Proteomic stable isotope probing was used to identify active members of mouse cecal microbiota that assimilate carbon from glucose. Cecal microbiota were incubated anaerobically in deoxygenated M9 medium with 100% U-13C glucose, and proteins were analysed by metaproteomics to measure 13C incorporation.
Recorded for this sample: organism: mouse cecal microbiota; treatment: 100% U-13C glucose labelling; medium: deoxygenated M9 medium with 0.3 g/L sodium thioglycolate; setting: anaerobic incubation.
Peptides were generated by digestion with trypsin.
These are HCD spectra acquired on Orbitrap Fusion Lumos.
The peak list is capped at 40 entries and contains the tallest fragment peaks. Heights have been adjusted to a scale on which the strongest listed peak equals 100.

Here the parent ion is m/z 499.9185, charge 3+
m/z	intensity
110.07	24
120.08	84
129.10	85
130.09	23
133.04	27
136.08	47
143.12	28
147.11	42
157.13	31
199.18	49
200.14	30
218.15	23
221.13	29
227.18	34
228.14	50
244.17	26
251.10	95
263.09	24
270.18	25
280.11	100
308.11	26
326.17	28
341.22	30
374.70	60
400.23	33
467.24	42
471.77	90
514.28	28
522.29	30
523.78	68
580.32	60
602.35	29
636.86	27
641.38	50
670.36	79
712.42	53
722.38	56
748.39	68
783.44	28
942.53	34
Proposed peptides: {"C[+57.0215]FFTPDKAAEIAK": "99%"}
Molecular formula: C68H104N16O20S
Calculated monoisotopic mass: 1496.7334 Da
Bond coverage: 6 of 12
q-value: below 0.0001
Order not shown by the fragments: C1-F2, P5-K7, A8-I11
Annotated peaks:
110.07	24	none
120.08	84	imm F
129.10	85	y(1)-H2O
130.09	23	y(1)-NH3
133.04	27	a(1)
136.08	47	none
143.12	28	none
147.11	42	y(1)
157.13	31	none
199.18	49	none
200.14	30	y(2)-H2O
218.15	23	y(2)
221.13	29	none
227.18	34	none
228.14	50	none
244.17	26	none
251.10	95	none
263.09	24	none
270.18	25	none
280.11	100	a(2)
308.11	26	b(2)
326.17	28	none
341.22	30	none
374.70	60	none
400.23	33	none
467.24	42	none
471.77	90	y(9)++
514.28	28	none
522.29	30	y(10)++
523.78	68	none
580.32	60	none
602.35	29	y(6)
636.86	27	none
641.38	50	none
670.36	79	none
712.42	53	none
722.38	56	none
748.39	68	none
783.44	28	none
942.53	34	y(9)
Probable second peptide in the scan: KGAEGLNIAFLHPK/3 at m/z 498.95, with 244.17 y(2); 641.38 y(5); 670.36 b(7); 712.42 y(6); 783.44 b(8)